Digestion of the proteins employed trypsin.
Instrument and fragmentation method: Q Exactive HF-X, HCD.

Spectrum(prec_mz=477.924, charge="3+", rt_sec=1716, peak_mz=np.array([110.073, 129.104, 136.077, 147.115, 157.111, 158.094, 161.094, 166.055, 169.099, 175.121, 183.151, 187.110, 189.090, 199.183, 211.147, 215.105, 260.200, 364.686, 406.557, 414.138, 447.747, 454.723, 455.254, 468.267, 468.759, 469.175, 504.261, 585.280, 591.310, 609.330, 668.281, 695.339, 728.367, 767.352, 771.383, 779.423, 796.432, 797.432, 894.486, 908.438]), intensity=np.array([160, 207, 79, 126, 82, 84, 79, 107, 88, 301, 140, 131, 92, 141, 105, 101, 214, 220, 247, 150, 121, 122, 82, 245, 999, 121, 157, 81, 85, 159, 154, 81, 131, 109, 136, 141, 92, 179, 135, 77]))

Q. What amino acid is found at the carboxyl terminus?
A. It is arginine (R).

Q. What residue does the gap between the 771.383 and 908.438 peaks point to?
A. The gap equals 137.055 and corresponds to histidine (H), which has a residue mass of 137.059.

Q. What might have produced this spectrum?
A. VDPIVHSVGHSER (confident)

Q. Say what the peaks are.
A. y1 175.12, y11^3 406.56, immonium H 110.07, y11^2 609.33, y9^2 504.26, y7 771.38, a2 187.11, y8^2 454.72, b2 215.11, y1-NH3 158.09, y1-H2O 157.11, y5 585.28, y8 908.44